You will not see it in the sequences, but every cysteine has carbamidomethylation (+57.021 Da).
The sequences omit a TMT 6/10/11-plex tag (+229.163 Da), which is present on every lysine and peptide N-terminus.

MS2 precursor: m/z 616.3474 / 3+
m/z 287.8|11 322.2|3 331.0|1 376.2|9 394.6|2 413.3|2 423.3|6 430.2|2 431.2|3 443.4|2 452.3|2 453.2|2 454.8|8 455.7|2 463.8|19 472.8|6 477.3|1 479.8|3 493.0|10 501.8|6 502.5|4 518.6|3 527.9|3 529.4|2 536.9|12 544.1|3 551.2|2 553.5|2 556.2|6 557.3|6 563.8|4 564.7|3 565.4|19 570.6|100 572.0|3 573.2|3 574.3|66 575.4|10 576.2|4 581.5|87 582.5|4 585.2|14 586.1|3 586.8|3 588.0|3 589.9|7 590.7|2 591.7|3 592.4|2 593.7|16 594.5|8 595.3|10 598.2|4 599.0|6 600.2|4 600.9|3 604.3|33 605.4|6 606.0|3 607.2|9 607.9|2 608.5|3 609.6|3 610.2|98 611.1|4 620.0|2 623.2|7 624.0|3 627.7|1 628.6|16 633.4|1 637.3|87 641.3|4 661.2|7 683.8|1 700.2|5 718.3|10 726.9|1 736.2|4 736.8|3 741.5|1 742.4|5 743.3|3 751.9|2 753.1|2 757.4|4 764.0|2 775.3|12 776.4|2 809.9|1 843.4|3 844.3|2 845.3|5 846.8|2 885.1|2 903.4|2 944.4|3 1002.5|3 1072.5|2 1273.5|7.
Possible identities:
* GGSPLTTTQGGSPTK	near certain, 99%
Formula: C73[13C]8H137N19[15N]2O27; Precursor error: +0.1 ppm; Matched intensity: 52%; Cleavages seen: 10 of 14; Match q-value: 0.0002; Measured neutral mass: 1846.020 Da; Residues whose order the peaks leave open: G1-S3, P4-L5, P13-T14
Interpreted peaks:
376.2 → y1
574.3 → y3
287.8 → y3++
661.2 → y4
718.3 → y5
775.3 → y6
903.4 → y7
604.3 → y10++
431.2 → b3
641.3 → b5
742.4 → b6
843.4 → b7
944.4 → b8
472.8 → b8++
1072.5 → b9
536.9 → b9++
565.4 → b10++
593.7 → b11++
1273.5 → b12
637.3 → b12++
463.8 → b8-H2O++
585.2 → b11-H2O++ or b11-NH3++
595.3 → y10-NH3++ or y10-H2O++
610.2 → precursor-H2O+++
575.4 → y3 M+1
776.4 → y6 M+1

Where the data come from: The sample material stems from Mus musculus. Digestion enzyme: trypsin. The spectra were recorded with CID fragmentation. MS2 resolution: low (0.5 m/z tolerance).